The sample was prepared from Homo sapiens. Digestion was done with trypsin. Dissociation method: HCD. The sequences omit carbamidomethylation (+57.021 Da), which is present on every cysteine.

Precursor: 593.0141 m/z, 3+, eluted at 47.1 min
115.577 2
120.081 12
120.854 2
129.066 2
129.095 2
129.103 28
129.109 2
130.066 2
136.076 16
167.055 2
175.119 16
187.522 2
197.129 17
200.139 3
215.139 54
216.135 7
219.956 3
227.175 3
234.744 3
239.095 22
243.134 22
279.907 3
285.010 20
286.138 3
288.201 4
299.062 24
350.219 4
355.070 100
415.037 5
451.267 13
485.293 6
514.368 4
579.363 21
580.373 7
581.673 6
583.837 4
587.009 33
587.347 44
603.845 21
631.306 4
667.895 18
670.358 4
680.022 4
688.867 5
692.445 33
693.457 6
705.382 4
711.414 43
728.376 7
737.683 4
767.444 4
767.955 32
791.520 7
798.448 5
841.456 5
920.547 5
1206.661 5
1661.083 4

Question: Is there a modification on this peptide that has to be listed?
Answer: No, there is none to report.

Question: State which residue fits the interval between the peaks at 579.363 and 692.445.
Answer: Observed difference: 113.082. Matching residue: leucine or isoleucine (L/I). Residue mass: 113.084.

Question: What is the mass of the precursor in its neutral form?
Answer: A neutral mass of 1776.020 Da follows from (m/z − 1.00728) × 3.

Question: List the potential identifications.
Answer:
  EIISKGTQEVLKYLR, secure

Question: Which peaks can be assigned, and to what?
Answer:
- 175.12: y1
- 288.20: y2
- 451.27: y3
- 579.36: y4
- 692.45: y5
- 791.52: y6
- 920.55: y7
- 603.85: y10++
- 667.90: y11++
- 711.41: y12++
- 767.96: y13++
- 243.13: b2
- 215.14: a2
- 587.01: precursor-H2O+++
- 216.14: int SK
- 227.18: int II
- 136.08: immonium Y
- 587.35: precursor-H2O+++ isotope

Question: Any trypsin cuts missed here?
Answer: 2 left uncut: after K5 and K12.